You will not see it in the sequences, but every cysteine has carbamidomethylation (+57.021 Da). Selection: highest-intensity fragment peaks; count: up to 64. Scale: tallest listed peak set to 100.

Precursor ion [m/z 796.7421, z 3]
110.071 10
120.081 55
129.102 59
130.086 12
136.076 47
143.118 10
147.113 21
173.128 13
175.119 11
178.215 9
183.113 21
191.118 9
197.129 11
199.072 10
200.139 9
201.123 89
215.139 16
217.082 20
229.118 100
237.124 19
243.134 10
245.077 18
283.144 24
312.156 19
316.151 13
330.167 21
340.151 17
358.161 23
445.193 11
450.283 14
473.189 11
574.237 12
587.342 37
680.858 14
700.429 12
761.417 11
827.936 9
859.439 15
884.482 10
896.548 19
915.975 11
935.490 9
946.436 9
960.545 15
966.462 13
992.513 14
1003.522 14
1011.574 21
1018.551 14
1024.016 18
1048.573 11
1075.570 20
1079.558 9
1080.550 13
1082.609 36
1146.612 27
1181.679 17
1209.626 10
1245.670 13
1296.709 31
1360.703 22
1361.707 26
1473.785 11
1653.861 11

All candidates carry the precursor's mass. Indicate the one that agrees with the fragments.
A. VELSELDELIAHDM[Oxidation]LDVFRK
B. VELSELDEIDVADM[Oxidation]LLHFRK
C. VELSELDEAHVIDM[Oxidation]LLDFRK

B, that is, VELSELDEIDVADM[Oxidation]LLHFRK. Count of matched b and y ions: 10 for A, 16 for B and 8 for C.

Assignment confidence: 0.99
Fragment ions: 229.118 [b_2] | 201.123 [a_2] | 129.102 [y_1-H2O] | 120.081 [imm. F] | 587.342 [y_4] | 1082.609 [y_9-CH4SO] | 1296.709 [y_11-CH4SO] | 1146.612 [y_9] | 1361.707 [y_11 M+1] | 358.161 [internal ELD] | 1360.703 [y_11] | 330.167 [internal ELS] | 147.113 [y_1] | 1011.574 [y_8-CH4SO] | 1075.570 [y_8] | 217.082 [internal SE] | 312.156 [internal ELS-H2O] | 896.548 [y_7-CH4SO] | 1024.016 [y_17++] | 245.077 [internal DE] | 340.151 [internal ELD-H2O] | 1181.679 [y_10-CH4SO] | 215.139 [internal EL-CO] | 960.545 [y_7] | 859.439 [y_14++] | 450.283 [y_3] | 680.858 [y_11++] | 1080.550 [y_18++] | 1245.670 [y_10] | 130.086 [y_1-NH3] | 700.429 [y_5] | 473.189 [internal DEID] | 1473.785 [y_12] | 445.193 [internal SELD] | 915.975 [y_15++] | 1653.861 [y_14-CH4SO] | 243.134 [internal EL] | 110.071 [imm. H] | 199.072 [internal SE-H2O]